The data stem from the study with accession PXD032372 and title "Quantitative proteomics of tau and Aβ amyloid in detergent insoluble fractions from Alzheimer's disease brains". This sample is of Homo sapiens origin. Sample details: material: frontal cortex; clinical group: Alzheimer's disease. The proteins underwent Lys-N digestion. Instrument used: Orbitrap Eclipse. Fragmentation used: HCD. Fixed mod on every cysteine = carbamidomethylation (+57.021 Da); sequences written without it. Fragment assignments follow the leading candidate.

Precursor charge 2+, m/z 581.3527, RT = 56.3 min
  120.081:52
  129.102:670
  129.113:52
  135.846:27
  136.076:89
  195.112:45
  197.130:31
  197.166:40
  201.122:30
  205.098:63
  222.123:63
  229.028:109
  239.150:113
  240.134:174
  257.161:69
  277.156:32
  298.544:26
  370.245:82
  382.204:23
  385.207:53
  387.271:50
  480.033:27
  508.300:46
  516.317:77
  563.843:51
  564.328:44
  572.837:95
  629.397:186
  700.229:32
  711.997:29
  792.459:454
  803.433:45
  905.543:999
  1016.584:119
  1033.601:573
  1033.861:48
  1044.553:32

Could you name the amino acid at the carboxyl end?
That is leucine or isoleucine (L/I).

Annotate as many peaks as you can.
* 387.271 = y3
* 516.317 = y4
* 629.397 = y5
* 792.459 = y6
* 905.543 = y7
* 1033.601 = y8
* 257.161 = b2
* 370.245 = b3
* 1016.584 = y8-NH3
* 508.300 = y8-H2O++
* 239.150 = b2-H2O
* 240.134 = b2-NH3
* 572.837 = precursor-NH3++
* 277.156 = LY internal
* 129.113 = immonium R
* 136.076 = immonium Y

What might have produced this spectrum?
  KQLYLERVL (0.99)

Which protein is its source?
Actin-related protein 2 (ACTR2, P61160), residues 322 to 330.

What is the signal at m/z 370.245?
m/z 370.245 = b3; the first 3 residues (KQL), charge 1+.

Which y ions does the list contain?
y3, y4, y5, y6, y7 and y8.